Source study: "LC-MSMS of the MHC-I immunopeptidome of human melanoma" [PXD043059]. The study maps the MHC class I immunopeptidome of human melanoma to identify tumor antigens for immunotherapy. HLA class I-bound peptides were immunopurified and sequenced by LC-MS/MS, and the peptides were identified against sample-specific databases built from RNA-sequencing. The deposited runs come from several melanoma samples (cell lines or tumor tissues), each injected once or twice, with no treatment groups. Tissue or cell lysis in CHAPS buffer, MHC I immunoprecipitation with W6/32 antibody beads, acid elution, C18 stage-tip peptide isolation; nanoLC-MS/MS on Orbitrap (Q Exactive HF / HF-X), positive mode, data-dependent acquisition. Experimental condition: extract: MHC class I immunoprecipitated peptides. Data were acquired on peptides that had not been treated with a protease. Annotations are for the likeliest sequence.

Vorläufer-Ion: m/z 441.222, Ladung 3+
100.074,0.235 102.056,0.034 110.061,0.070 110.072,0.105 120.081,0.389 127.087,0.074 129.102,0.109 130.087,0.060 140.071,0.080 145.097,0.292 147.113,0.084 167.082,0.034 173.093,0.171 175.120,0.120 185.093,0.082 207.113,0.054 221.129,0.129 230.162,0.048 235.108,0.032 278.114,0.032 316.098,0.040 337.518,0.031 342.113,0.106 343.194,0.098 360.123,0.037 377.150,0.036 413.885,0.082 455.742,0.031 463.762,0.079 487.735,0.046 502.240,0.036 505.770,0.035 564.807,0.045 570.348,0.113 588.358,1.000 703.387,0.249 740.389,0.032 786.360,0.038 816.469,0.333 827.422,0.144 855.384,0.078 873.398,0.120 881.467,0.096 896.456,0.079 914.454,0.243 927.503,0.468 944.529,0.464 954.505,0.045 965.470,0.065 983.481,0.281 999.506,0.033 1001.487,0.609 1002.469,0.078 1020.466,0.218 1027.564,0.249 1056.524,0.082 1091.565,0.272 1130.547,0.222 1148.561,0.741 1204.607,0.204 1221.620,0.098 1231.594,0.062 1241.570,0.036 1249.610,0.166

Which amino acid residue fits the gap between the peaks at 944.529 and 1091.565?
The interval measures 147.036 and matches methionine (M) with oxidation, residue mass 147.035.

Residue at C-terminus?
Arginine, i.e. R.

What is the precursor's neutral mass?
(m/z − 1.00728) × 3 = 1320.644 Da.

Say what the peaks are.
{"175.120": "y1+", "230.162": "y3++", "588.358": "y4+", "703.387": "y5+", "816.469": "y6+", "944.529": "y7+", "1091.565": "y8+", "570.348": "y4-H2O+", "343.194": "y5-H2O++", "927.503": "y7-NH3+", "463.762": "y7-H2O++", "1027.564": "y8-CH4SO+", "360.123": "b3-H2O+", "102.056": "a1+", "377.150": "TM[+15.9949]Q internal"}

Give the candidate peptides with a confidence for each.
ETM[+15.9949]QIDERKR
Estimated confidence: 99%

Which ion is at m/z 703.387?
m/z 703.387 is assigned as y5+, that is, the last 5 residues (DERKR), charge 1+.

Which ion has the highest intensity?
The annotation at m/z 588.358 is y4+, which stands for the last 4 residues (ERKR), charge 1+.

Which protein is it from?
Pre-mRNA-splicing factor SLU7 (SLU7, O95391), residues 541 to 550.